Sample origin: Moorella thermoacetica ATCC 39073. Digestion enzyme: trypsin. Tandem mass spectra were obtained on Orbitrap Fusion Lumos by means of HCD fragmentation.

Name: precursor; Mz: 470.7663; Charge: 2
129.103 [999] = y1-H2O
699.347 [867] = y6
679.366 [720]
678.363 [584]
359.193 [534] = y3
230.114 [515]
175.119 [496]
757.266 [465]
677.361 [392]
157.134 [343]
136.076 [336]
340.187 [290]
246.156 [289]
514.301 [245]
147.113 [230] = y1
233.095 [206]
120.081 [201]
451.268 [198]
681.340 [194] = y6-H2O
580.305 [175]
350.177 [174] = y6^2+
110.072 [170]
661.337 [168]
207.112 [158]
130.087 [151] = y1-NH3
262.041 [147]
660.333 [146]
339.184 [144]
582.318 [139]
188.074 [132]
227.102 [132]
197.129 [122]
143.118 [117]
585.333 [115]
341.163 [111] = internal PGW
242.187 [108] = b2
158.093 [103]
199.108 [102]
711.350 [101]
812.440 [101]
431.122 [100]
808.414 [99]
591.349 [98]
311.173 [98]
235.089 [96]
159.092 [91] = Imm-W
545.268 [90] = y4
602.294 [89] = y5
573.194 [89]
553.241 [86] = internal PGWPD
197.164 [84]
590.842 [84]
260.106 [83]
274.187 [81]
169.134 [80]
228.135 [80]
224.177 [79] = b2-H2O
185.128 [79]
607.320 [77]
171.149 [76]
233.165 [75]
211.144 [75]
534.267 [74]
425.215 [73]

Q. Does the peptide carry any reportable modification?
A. None to report.

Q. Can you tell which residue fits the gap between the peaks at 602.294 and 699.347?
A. Gap: 97.053 | Match: proline (P) | Residue mass: 97.053

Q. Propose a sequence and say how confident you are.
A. KLPGWPDK
Assignment confidence: 0.99

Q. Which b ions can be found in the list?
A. b2.

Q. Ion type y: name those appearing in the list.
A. y1, y3, y4, y5 and y6.

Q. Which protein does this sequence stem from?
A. Leucine--tRNA ligase (leuS, Q2RKZ1), residues 208 to 215 (not unique: other genes encoding it, 1).

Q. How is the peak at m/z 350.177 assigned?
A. m/z 350.177, ion y6^2+, the last 6 residues (PGWPDK), charge 2+.